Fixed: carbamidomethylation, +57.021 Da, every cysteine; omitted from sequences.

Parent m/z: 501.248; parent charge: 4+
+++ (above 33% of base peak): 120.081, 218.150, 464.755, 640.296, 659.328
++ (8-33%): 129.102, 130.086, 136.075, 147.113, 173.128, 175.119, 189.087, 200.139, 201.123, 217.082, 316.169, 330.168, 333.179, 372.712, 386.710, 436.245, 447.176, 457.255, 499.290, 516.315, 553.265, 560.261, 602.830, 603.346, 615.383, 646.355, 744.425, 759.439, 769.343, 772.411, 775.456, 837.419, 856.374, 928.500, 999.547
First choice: DHGHLVIVGAFSESGYDAK
Confidence in the match: 99%
Modifications: none; Chemical formula: C89H132N24O29; Calculated monoisotopic mass: 2000.9592 Da; Protein match: protein disulfide-isomerase (TGME49_224060, A0A125YVC1); Organism: Toxoplasma gondii; Observed mass: 2000.963 Da; Order not fixed by the main ion series: D1-H4, G15-Y16
Peak identities: imm F (120.081), y1-H2O (129.102), y1-NH3 (130.086), imm Y (136.075), y1 (147.113), int SE-CO (189.087), y2-H2O (200.139), y2-NH3 (201.123), int SE (217.082), y2 (218.150), b6++ (330.168), y3 (333.179), b7++ (386.710), b8++ (436.245), b4 (447.176), b9++ (464.755), y5 (553.265), b5 (560.261), y6 (640.296), b6 (659.328), y7 (769.343), b7 (772.411), y8 (856.374), b9 (928.500), b10 (999.547)

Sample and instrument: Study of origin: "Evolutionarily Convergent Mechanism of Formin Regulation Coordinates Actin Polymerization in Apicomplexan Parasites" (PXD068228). Organism(s): Toxoplasma gondii ME49. The sample: strain: ME49; extract: in-gel tryptic digest. Peptides were generated by digestion with trypsin. MS instrument: Orbitrap Eclipse.